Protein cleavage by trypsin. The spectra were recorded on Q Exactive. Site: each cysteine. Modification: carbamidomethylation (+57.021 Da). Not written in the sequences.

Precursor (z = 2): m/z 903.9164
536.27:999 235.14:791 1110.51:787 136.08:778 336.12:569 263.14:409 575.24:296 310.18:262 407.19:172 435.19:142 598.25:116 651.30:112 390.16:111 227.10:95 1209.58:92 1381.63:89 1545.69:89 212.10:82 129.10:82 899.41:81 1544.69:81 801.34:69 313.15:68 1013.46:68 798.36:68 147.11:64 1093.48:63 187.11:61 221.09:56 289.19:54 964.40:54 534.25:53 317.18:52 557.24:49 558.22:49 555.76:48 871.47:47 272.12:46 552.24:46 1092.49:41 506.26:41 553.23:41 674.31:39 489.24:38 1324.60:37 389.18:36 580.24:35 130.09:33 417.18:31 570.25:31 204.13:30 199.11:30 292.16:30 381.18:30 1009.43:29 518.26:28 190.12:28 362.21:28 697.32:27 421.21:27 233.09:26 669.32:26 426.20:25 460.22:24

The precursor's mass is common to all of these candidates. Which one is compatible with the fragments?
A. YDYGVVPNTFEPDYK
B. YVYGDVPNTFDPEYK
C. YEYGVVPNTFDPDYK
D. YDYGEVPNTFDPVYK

Answer: B
Matching b and y ions: 11 for A, 17 for B, 2 for C and 2 for D.

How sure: 99%
Marked peaks:
y1	147.11
y2	310.18
y4	536.27
y5	651.30
y6	798.36
y7	899.41
y8	1013.46
y9	1110.51
y9^2	555.76
y10	1209.58
y11	1324.60
y12	1381.63
y13	1544.69
b2	263.14
b3	426.20
b5	598.25
b6	697.32
y1-H2O	129.10
y1-NH3	130.09
y2-H2O	292.16
y3-H2O	421.21
y4-H2O	518.26
y9-H2O	1092.49
y9-NH3	1093.48
b5-H2O	580.24
a2	235.14
a5	570.25
a6	669.32
int PE-CO	199.11
int PN	212.10
int YG	221.09
int PE	227.10
int GDV	272.12
int PNT	313.15
int YGD	336.12
int PEY	390.16
int VYGD	435.19
int PNTF	460.22
int PNTFD	575.24
immonium Y	136.08
y13 M+1	1545.69